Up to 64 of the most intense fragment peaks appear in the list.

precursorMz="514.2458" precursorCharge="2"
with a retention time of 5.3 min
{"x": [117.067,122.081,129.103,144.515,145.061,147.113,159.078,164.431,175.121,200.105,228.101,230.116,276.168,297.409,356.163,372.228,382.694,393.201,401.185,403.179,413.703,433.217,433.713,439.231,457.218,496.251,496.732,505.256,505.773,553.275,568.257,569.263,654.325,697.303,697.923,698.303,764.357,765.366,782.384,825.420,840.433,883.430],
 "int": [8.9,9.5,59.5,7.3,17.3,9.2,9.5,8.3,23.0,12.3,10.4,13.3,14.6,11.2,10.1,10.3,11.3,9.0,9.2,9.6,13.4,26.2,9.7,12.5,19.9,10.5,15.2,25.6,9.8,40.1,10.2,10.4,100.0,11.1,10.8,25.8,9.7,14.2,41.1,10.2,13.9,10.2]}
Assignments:
175.121: y1
276.168: y2
439.231: y3
553.275: y4
654.325: y5
782.384: y6
883.430: y7
145.061: b2
765.366: y6-17
382.694: y6-18(2+)
433.217: y7-18(2+)
228.101: b3-18
356.163: b4-18
117.067: a2
159.078: internal GT
230.116: internal TQ
Possible peptides: {"SGTQTNYTR": 0.99}
Molecular formula: C41H66N14O17 | Theoretical neutral mass: 1026.4730 Da | Error: +3.9 ppm | Share of listed intensity explained: 50% | Bonds covered: 7 of 8 | Species: Acididesulfobacillus acetoxydans | Residues whose order the peaks leave open: S1-G2

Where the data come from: Sample species: Acididesulfobacillus acetoxydans. Sample conditions: strain: DSM 29876; material: cells; medium: anoxic basal medium with glycerol and yeast extract; time: mid-exponential phase; treatment: nitrate as electron acceptor (20 mM nitrate). Proteolysis: trypsin. Fragmentation by HCD; spectra measured on Orbitrap Exploris 480.